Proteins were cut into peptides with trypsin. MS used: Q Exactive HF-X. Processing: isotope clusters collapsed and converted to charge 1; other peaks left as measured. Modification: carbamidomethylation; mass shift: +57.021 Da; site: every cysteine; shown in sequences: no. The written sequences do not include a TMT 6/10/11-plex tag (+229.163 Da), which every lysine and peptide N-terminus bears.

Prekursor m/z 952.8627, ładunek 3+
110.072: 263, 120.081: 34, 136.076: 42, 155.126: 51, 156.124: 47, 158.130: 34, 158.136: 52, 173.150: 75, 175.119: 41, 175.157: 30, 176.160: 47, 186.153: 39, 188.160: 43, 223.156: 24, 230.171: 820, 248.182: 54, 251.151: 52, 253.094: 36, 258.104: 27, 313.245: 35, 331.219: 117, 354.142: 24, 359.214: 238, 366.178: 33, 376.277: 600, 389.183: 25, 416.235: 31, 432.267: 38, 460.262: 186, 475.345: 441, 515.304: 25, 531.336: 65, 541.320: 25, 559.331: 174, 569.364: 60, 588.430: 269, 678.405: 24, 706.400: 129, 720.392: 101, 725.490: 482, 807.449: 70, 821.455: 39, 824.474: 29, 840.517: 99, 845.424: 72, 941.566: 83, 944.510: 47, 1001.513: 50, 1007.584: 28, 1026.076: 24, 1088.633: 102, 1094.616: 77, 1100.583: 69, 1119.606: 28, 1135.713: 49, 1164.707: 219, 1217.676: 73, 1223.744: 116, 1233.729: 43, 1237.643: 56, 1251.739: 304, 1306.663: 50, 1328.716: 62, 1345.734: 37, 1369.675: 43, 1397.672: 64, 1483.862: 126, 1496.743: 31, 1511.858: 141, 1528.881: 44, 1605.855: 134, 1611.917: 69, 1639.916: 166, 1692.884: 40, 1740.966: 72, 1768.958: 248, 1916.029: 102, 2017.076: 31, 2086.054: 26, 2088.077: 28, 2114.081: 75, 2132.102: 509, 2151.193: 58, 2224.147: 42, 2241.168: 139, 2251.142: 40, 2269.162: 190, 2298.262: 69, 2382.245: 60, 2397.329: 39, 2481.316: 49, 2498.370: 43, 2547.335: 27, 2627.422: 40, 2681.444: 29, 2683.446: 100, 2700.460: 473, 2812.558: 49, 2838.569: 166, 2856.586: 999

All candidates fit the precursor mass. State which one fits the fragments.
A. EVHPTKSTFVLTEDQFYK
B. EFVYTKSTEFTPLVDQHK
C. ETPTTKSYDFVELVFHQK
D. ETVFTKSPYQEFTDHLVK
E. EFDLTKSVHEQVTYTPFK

(D)

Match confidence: very strong, 99%
Fragment assignments: 376.277 [y1], 475.345 [y2], 588.430 [y3], 725.490 [y4], 840.517 [y5], 941.566 [y6], 1088.633 [y7], 1217.676 [y8], 1345.734 [y9], 1605.855 [y11], 1692.884 [y12], 2151.193 [y14], 2298.262 [y15], 2397.329 [y16], 2498.370 [y17], 359.214 [b1], 460.262 [b2], 559.331 [b3], 706.400 [b4], 807.449 [b5], 1164.707 [b6], 1251.739 [b7], 1511.858 [b9], 1639.916 [b10], 1768.958 [b11], 1916.029 [b12], 2017.076 [b13], 2132.102 [b14], 2269.162 [b15], 2382.245 [b16], 2481.316 [b17], 1328.716 [y9-17], 541.320 [b3-18], 1233.729 [b7-18], 2114.081 [b14-18], 2251.142 [b15-18], 331.219 [a1], 432.267 [a2], 531.336 [a3], 678.405 [a4], 1223.744 [a7], 1483.862 [a9], 1611.917 [a10], 1740.966 [a11], 2241.168 [a15], 2856.586 [precursor], 223.156 [int(HL-28)], 251.151 [int(HL)], 253.094 [int(DH)], 354.142 [int(TDH)], 366.178 [int(DHL)], 389.183 [int(PYQ)], 110.072 [H immonium], 120.081 [F immonium], 136.076 [Y immonium], 230.171 [whole tag]